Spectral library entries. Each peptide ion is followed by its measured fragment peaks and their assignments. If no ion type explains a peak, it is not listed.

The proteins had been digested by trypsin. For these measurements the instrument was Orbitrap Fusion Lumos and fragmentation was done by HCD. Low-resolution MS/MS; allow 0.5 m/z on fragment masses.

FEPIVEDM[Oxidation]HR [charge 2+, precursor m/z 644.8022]
175.11=69 [y1]|249.13=287 [a2]|277.13=155 [b2]
312.16=32 [y2]|374.20=54 [b3]|458.29=59 [y7²⁺]
459.19=80 [y3]|507.02=1000 [y8²⁺]|574.30=56 [y4]
703.31=161 [y5]|704.24=41 [y5 isotope]|802.37=387 [y6]
803.35=125 [y6 isotope]|915.48=71 [y7]|916.41=35 [y7 isotope]
1012.54=301 [y8]|1013.51=141 [y8 isotope]
Estimated confidence: confident, 99%

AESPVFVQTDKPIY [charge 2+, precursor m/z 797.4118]
173.08=241 [a2]|201.12=680 [b2]|392.27=562 [y3]
484.28=277 [b5]|520.32=282 [y4]|635.33=292 [y5]
654.10=835 [y11²⁺]|697.71=418 [y12²⁺]|730.43=290 [b7]
736.37=491 [y6]|864.53=541 [y7]|865.55=275 [y7 isotope]
963.59=634 [y8]|964.50=278 [y8 isotope]|1110.64=1000 [y9]
1111.62=554 [y9 isotope]|1306.82=484 [y11]|1307.74=293 [y11 isotope]
Estimated confidence: confident, 99%